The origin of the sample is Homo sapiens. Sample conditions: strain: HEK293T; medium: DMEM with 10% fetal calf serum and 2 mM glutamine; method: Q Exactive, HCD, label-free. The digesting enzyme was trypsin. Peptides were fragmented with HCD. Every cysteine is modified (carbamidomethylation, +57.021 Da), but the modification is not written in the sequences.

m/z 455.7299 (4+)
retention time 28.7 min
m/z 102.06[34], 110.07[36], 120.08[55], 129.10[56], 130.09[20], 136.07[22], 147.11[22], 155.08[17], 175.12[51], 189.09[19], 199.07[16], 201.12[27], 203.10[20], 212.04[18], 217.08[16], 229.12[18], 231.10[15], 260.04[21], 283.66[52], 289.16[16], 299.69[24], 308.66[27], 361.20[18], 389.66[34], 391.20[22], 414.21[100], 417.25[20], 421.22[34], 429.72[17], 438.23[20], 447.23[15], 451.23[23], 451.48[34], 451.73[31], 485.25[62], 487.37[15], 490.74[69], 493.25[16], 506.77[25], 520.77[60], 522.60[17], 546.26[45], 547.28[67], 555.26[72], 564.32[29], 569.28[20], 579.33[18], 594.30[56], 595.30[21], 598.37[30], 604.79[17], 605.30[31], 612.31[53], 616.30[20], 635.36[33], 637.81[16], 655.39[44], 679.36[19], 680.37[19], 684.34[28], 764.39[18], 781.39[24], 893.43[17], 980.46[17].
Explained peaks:
102.06  E immonium
120.08  F immonium
175.12  y1
189.09  int ES-28
199.07  int ES-18
201.12  int TV
217.08  int ES
229.12  int VE
289.16  y2
414.21  b4
417.25  y3
438.23  y7-18^2
447.23  y7^2
451.23  precursor-18^4
451.48  precursor-17^4
451.73  precursor-17^4+i
490.74  y8^2
493.25  b5-18
546.26  y9-18^2
555.26  y9^2
564.32  y4
594.30  b6-18
595.30  b6-17
604.79  y10^2
612.31  b6
635.36  y5
764.39  y6
893.43  y7
980.46  y8
First choice: ARADPTVESEEAFKNR (high)
PTMs: none
Formula: C76H122N24O28
Share of listed intensity explained: 49%
Bonds covered: 11 of 15
Species: Homo sapiens
Precursor neutral mass: 1818.890 Da